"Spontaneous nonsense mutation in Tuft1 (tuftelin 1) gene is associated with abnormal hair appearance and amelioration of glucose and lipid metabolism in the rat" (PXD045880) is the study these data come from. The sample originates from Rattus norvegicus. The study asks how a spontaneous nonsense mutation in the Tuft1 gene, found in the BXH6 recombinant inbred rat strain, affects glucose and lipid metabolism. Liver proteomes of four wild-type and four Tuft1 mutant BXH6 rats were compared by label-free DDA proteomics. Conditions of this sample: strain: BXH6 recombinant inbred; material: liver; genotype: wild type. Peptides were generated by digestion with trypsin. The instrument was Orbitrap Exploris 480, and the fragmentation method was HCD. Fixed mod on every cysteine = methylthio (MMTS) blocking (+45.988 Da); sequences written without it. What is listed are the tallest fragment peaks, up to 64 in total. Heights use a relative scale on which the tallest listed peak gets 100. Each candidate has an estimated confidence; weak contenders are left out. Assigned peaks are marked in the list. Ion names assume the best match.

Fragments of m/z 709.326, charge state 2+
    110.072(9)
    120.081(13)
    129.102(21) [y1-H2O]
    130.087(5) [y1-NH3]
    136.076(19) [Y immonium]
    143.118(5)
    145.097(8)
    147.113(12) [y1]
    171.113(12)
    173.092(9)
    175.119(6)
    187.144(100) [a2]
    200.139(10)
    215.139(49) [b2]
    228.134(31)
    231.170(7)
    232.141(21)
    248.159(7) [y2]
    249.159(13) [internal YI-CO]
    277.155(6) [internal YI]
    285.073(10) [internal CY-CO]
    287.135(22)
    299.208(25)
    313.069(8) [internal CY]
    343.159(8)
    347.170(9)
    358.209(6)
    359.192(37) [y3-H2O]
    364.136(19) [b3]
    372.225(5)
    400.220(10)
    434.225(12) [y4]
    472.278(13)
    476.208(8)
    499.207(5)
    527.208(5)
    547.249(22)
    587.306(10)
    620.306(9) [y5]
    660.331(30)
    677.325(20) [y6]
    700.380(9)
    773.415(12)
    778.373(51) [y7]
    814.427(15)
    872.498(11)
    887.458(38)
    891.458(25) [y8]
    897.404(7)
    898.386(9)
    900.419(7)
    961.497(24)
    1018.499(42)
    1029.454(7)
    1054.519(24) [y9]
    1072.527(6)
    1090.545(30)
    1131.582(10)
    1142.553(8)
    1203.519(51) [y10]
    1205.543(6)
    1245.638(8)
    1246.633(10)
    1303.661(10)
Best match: TLCYITGWGETK
Confidence: very high
Modified residues: only the fixed ones | Chemical formula: C63H96N14O19S2 | Backbone bonds with an ion: 9 of 11 | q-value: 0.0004 | Neutral mass: 1416.637 Da